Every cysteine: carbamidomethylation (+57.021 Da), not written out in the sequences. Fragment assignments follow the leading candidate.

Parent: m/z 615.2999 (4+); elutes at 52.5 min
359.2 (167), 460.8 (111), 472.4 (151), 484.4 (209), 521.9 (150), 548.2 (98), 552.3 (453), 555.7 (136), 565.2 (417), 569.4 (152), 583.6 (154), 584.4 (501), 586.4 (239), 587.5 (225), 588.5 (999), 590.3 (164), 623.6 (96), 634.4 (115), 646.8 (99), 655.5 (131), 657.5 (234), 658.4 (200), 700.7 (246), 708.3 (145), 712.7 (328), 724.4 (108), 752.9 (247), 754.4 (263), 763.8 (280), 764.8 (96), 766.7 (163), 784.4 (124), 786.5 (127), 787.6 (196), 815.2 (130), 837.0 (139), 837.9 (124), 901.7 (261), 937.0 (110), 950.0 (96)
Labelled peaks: y3 359.2; y4 472.4; y5 586.4; y6 657.5; y7 786.5; y11++ 646.8; b10++ 584.4; b12++ 712.7; b13++ 763.8; b14++ 837.0; b15++ 901.7; b16++ 937.0
Top hit: MSTHARPICLPCTM(+15.99)EANLALR
Probability correct: 85%
Close rivals: something unlisted (15%)
Mods: oxidation on M14
Formula: C101H172N32O31S4
Theoretical neutral mass: 2457.1749 Da
Error: -1.8 ppm
Cleavages seen: 8 of 20
Protein: Complement C2 (C2, P06681)
Position in protein: 573-593
Taxon: Homo sapiens

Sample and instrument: Organism: Homo sapiens. Sample details: material: blood plasma, immunodepleted of 14 abundant proteins. enzyme=trypsin. Measured on LTQ Orbitrap Elite (CID). Low-resolution MS/MS; allow 0.5 m/z on fragment masses.